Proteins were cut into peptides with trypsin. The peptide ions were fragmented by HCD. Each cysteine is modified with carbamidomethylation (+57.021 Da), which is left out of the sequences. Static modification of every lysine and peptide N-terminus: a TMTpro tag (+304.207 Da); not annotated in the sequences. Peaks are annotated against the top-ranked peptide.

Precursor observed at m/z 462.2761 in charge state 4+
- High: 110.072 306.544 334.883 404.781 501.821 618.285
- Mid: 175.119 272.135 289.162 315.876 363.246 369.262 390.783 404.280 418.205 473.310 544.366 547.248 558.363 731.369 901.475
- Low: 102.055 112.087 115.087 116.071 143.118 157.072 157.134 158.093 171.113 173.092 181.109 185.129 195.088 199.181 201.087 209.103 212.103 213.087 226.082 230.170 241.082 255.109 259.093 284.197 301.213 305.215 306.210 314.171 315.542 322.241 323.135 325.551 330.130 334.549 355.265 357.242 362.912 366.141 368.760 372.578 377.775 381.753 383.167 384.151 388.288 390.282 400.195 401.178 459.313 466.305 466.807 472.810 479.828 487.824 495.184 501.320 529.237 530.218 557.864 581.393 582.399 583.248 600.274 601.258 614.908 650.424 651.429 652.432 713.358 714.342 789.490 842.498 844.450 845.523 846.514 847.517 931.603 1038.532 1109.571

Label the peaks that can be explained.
{"102.055": "immonium E", "110.072": "immonium H", "112.087": "immonium R-NH3", "143.118": "int. GL-CO", "157.134": "int. LA-CO", "158.093": "y_1-NH3", "171.113": "int. GL", "173.092": "int. AE-CO", "175.119": "y_1", "181.109": "int. AH-CO", "185.129": "int. LA", "195.088": "int. HG", "201.087": "int. AE", "209.103": "int. AH", "241.082": "int. EE-H2O", "259.093": "int. EE", "272.135": "y_2-NH3", "284.197": "int. GLL", "289.162": "y_2", "305.215": "whole tag", "314.171": "int. LAE", "315.876": "b_3³⁺", "330.130": "int. AEE", "334.883": "b_4³⁺", "369.262": "b_1²⁺", "372.578": "b_5³⁺", "400.195": "y_3-H2O", "401.178": "y_3-NH3", "404.781": "b_2²⁺", "418.205": "y_3", "473.310": "b_3²⁺", "501.821": "b_4²⁺", "529.237": "y_4-H2O", "530.218": "y_4-NH3", "547.248": "y_4", "558.363": "b_5²⁺", "600.274": "y_5-H2O", "601.258": "y_5-NH3", "614.908": "b_6²⁺", "618.285": "y_5", "650.424": "b_7²⁺", "713.358": "y_6-H2O", "714.342": "y_6-NH3", "731.369": "y_6", "844.450": "y_7", "901.475": "y_8", "1038.532": "y_9", "1109.571": "y_10"}

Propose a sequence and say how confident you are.
1) KAHGLLAEENR: almost certain, 99%

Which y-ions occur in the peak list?
y1, y2, y3, y4, y5, y6, y7, y8, y9 and y10.

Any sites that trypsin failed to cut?
1 missed: after K1.

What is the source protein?
Nuclear mitotic apparatus protein 1 (NUMA1, Q14980, Homo sapiens), residues 1442 to 1452.

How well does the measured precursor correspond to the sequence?
+1.9 ppm, based on a calculated m/z of 462.2752.